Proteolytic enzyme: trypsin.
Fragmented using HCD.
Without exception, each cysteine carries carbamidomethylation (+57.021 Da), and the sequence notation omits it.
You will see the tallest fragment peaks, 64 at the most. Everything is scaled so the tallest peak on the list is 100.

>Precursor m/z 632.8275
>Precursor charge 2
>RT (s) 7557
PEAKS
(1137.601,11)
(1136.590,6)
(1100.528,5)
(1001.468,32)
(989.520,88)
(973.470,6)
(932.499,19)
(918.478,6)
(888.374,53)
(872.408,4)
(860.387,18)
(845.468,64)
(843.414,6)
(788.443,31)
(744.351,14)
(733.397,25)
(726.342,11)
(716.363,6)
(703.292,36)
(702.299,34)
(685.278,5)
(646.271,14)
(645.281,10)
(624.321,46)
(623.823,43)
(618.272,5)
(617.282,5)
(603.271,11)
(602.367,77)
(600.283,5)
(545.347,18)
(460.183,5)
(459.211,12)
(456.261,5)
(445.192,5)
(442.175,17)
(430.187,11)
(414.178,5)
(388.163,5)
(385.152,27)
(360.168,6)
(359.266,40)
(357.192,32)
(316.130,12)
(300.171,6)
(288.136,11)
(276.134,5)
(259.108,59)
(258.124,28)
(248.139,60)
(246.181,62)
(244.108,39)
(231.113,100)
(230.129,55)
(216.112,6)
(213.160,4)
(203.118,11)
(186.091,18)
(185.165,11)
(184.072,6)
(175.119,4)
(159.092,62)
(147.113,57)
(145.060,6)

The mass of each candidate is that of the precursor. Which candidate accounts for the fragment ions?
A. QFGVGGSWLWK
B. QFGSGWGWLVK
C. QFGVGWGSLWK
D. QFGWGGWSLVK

QFGSGWGWLVK (B). Matches among the b and y ions: 5 for A, 11 for B, 5 for C and 7 for D.

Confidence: almost certain, 99%
Assignments:
- 145.060: internal-GS
- 147.113: y1
- 159.092: imm W
- 185.165: internal-LV-CO
- 213.160: internal-LV
- 216.112: internal-GW-CO
- 244.108: internal-GW
- 246.181: y2
- 248.139: a2
- 258.124: b2-H2O
- 259.108: b2-NH3
- 276.134: b2
- 300.171: internal-WL
- 316.130: b3-NH3
- 357.192: internal-GWL
- 359.266: y3
- 388.163: internal-GSGW
- 430.187: internal-WGW
- 456.261: internal-GWLV
- 460.183: b5-NH3
- 545.347: y4
- 602.367: y5
- 623.823: precursor-H2O^2+
- 624.321: precursor-H2O^2+ M+1
- 645.281: b6-H2O
- 702.299: b7-H2O
- 788.443: y6
- 845.468: y7
- 888.374: b8-H2O
- 932.499: y8
- 989.520: y9
- 1001.468: b9-H2O
- 1100.528: b10-H2O
- 1136.590: y10